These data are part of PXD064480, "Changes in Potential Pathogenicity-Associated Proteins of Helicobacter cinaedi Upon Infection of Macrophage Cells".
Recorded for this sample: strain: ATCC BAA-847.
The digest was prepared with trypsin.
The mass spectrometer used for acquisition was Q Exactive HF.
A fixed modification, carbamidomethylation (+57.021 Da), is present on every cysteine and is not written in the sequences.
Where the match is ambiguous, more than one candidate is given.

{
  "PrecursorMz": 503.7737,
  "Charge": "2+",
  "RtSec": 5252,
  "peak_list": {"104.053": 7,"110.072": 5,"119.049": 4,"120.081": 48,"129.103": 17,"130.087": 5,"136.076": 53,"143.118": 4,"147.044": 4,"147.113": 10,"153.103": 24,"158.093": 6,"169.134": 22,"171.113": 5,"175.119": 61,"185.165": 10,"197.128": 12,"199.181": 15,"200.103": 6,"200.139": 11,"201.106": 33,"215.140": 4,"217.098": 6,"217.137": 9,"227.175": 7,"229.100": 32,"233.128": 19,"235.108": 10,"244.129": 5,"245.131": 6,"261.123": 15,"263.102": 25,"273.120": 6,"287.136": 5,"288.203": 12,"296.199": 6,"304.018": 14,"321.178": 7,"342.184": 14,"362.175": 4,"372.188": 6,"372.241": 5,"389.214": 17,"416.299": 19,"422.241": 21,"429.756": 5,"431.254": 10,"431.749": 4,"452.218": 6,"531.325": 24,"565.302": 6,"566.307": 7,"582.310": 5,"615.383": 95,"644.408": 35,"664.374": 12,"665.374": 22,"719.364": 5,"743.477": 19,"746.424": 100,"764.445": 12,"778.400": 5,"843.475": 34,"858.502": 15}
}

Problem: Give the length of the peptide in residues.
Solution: Residues: 8.

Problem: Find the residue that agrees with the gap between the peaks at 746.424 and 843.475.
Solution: The step is 97.051; proline (P) has residue mass 97.053 and matches it.

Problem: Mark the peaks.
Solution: M immonium (104.053); Y immonium (136.076); y1-NH3 (158.093); y1 (175.119); internal LL-CO (199.181); internal PM-CO (201.106); internal ML-CO (217.137); internal LL (227.175); internal PM (229.100); a2 (233.128); internal ML (245.131); b2 (261.123); y2-NH3 (273.120); internal PML (342.184); y3-NH3 (372.188); y3 (389.214); y7++ (422.241); y5 (615.383); y6 (746.424); y7 (843.475)

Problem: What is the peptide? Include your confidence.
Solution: YPMLLVDR - 0.99